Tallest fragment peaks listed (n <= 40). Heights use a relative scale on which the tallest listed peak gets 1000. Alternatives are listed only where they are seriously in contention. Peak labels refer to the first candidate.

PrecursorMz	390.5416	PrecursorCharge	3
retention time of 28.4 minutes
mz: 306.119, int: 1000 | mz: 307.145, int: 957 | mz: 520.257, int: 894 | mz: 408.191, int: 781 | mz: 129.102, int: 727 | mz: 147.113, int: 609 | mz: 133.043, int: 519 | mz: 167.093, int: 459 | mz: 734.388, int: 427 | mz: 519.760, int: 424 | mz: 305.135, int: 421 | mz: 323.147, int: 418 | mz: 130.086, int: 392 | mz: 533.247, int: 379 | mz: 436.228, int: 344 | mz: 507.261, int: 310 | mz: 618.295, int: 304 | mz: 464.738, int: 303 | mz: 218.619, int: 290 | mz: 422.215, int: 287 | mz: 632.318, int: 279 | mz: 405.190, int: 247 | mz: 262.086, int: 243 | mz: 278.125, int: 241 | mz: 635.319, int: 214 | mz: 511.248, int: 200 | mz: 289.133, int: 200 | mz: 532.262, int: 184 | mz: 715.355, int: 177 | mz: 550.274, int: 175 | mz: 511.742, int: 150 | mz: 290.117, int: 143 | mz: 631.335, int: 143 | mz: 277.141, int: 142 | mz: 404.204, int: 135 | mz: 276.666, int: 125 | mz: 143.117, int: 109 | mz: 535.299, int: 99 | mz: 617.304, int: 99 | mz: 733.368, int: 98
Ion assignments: y1 +K (147.113), y2 +C(cam) (307.145), y3 +T (408.191), y4 +V (507.261), y5 +Q (635.319), y6 +V (734.388), y7++ +H(cam) (464.738), b3 +IQH(cam) (436.228), b3++ (218.619), b4 +V (535.299), y1-H2O (129.102), y1-NH3 (130.086), y2-H2O (289.133), y2-NH3 (290.117), y5-H2O (617.304), y5-NH3 (618.295), y8-H2O++ (519.760), y8-NH3++ (520.257), int(TC(cam)) (262.086), int(QH(cam)) (323.147), int(QH(cam)V) (422.215), int(QH(cam)VQ) (550.274), immonium C(cam) (133.043)
Potential peptides:
1. IQH(cam)VQVTC(cam)K | 0.80
2. (cam)-IQHVQVTC(cam)K | 0.10
These differ only in where the modification sits.

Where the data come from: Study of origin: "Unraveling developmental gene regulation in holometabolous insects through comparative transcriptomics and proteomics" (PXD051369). The sample under study is from Bombyx mori. Sample conditions: material: whole animal; time: egg, freshly laid (white); stage: egg. The sample was digested using trypsin. The measurements used Orbitrap Exploris 480 as the mass spectrometer and HCD for fragmentation.